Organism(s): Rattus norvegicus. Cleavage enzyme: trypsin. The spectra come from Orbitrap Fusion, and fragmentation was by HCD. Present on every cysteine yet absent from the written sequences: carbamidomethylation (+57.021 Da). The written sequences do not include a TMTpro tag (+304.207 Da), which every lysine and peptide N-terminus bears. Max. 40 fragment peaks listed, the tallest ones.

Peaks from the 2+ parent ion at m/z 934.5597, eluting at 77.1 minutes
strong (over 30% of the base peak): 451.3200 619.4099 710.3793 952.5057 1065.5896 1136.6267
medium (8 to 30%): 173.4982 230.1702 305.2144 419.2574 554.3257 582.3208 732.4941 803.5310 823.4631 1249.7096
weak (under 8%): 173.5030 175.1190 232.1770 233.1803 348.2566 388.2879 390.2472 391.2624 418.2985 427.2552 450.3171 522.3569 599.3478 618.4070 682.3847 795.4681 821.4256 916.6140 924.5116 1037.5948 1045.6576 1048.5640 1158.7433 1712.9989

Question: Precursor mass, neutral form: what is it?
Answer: That works out to 1867.105 Da: (m/z − 1.00728) × 2.

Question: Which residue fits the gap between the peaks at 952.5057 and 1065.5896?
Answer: Between the peaks lies a gap of 113.0839, matching leucine or isoleucine (L/I), for which the residue mass is 113.0841.

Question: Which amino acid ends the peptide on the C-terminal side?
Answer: Lysine (K).

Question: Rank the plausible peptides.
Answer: NYQLELALPAK
Est. probability: 0.99

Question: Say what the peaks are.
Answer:
- intact tag, 305.21
- a1, 391.26
- b1, 419.26
- internal LELA, 427.26
- y1, 451.32
- y2, 522.36
- a2, 554.33
- b2, 582.32
- y3, 619.41
- a3, 682.38
- b3, 710.38
- y4, 732.49
- a4, 795.47
- y5, 803.53
- b4, 823.46
- y6, 916.61
- a5, 924.51
- b5, 952.51
- a6, 1037.59
- y7, 1045.66
- b6-NH3, 1048.56
- b6, 1065.59
- b7, 1136.63
- y8, 1158.74
- b8, 1249.71

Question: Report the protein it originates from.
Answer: RNA helicase (Rig1, A0A8I6GKW7), residues 246 to 256; the same sequence is also encoded elsewhere (other genes: 1).

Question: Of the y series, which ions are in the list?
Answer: y1, y2, y3, y4, y5, y6, y7 and y8.

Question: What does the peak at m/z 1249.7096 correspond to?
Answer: Ion: b8. m/z: 1249.7096. Corresponds to the first 8 residues (NYQLELAL), charge 1+.

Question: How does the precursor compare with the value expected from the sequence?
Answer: The theoretical value, m/z 934.5605, yields a relative error of -0.8 ppm.